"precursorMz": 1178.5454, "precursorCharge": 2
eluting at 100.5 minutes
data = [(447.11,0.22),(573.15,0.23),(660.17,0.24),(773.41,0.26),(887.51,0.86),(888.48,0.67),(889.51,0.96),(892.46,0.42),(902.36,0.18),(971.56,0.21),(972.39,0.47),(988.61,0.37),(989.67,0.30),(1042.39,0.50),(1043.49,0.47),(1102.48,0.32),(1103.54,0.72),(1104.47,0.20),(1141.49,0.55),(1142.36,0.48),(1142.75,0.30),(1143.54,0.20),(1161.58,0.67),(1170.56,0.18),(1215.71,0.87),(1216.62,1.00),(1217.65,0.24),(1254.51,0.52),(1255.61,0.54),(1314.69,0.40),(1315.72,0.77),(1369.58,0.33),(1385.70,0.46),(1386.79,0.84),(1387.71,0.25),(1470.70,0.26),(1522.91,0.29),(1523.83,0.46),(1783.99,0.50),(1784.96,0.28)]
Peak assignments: 887.51 y8; 988.61 y9; 1102.48 y10; 1215.71 y11; 1314.69 y12; 1385.70 y13; 1522.91 y14; 892.46 y16^2; 1042.39 b10; 1141.49 b11; 1254.51 b12; 773.41 y7-NH3; 971.56 y9-NH3; 989.67 y9+i; 1142.36 b11+i
Peptide: C[Pyro-carbamidomethyl]GGSTQPYHAVINTPGAGWMIR
Reliability: very weak
Precursor neutral mass: 2355.076 Da

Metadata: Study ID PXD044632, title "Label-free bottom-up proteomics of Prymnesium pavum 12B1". The sample analysed here came from Prymnesium parvum. Sample conditions: strain: 12B1; material: lyophilized cell pellet; extract: tryptic peptides (urea/SDS lysate). The digest was prepared with trypsin. Instrument and fragmentation method: Orbitrap Fusion, CID. Fragment masses are of low resolution, good to about 0.5 m/z.